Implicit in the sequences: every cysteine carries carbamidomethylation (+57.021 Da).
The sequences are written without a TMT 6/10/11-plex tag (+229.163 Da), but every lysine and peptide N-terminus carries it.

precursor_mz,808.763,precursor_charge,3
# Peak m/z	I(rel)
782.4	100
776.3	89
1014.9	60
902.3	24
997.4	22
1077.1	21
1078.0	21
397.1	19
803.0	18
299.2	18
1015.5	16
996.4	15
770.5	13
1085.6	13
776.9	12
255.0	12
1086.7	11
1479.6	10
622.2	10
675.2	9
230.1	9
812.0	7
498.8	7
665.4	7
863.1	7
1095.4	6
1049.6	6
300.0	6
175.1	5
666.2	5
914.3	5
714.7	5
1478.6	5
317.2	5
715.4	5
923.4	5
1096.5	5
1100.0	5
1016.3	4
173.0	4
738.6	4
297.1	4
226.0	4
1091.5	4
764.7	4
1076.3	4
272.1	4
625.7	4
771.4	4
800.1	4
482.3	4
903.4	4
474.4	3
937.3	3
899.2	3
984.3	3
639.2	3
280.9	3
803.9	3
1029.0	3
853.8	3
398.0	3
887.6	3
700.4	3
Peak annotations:
y1+	175.1
y2-NH3+	255.0
y2+	272.1
b1+	397.1
b1+ M+1	398.0
y4+	482.3
y10++	498.8
b3+	622.2
b11++	665.4
y6+	700.4
prec-H3PO4+++	776.3
prec-H2O+++	803.0
b16++	863.1
b17-H3PO4++	887.6
y9+	899.2
y19++	902.3
b18-H3PO4++	923.4
y10+	996.4
y21++	1014.9
a7+	1015.5
b20++	1077.1
y11+	1095.4
y11+ M+1	1096.5
y16+	1478.6
ID: S[Phospho]PQPARPGSAAVPGAAFAPIPR
P(correct): 98%
Mods: phosphorylation on S1 | Formula: C103[13C]4H172N30[15N]O31P | Cleavages seen: 10 of 21 | Measured neutral mass: 2423.267 Da | Stretches of unproven order: P2-Q3, P4-R6, P7-A11, G14-A16, F17-A18, P19-I20

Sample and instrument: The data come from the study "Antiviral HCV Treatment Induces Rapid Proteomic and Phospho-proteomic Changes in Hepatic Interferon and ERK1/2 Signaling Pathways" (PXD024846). Species sampled: Homo sapiens. Analysis was carried out on Orbitrap Fusion. MS2 resolution: low (0.5 m/z tolerance).